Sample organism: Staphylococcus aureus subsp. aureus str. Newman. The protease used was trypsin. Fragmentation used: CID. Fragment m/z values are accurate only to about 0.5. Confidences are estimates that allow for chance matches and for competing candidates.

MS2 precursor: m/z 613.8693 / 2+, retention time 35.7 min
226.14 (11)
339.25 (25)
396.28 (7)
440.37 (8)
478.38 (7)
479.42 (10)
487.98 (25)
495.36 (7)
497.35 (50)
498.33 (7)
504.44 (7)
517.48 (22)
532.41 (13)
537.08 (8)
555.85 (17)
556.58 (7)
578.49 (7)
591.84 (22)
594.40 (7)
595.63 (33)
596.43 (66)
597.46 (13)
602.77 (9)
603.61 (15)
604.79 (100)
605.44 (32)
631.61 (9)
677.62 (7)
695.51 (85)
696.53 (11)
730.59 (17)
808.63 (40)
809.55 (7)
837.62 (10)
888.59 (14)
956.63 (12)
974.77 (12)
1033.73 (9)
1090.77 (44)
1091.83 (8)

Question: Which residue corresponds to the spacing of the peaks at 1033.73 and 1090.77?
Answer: Subtraction gives 57.04, which matches the residue mass of glycine (G) (57.02).

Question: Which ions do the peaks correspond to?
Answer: y3 = 339.25, y4 = 440.37, y5 = 497.35, y6 = 596.43, y7 = 695.51, y8 = 808.63, y10 = 1033.73, y10 2+ = 517.48, y11 = 1090.77, b5 = 532.41, b6 = 631.61, b7 = 730.59, b9 = 888.59, y5-H2O = 479.42, y6-H2O = 578.49, y7-H2O = 677.62, y11-H2O 2+ = 537.08, a5 = 504.44, precursor-H2O 2+ = 604.79, y5 isotope = 498.33, y6 isotope = 597.46, y7 isotope = 696.53, y8 isotope = 809.55, y11 isotope = 1091.83

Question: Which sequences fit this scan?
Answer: K[Label:13C(6)15N(2)]GPQIVVGTPGR[Label:13C(6)15N(4)] [confident, 99%]

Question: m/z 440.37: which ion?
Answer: m/z 440.37 = y4; the last 4 residues (TPGR), charge 1+.

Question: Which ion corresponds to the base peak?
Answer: For m/z 604.79, the assignment is precursor-H2O 2+: the whole peptide after loss of water.

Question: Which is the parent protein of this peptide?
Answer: DEAD-box ATP-dependent RNA helicase CshA (cshA, Q99SH6), residues 118 to 129.

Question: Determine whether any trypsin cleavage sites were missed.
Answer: None were missed.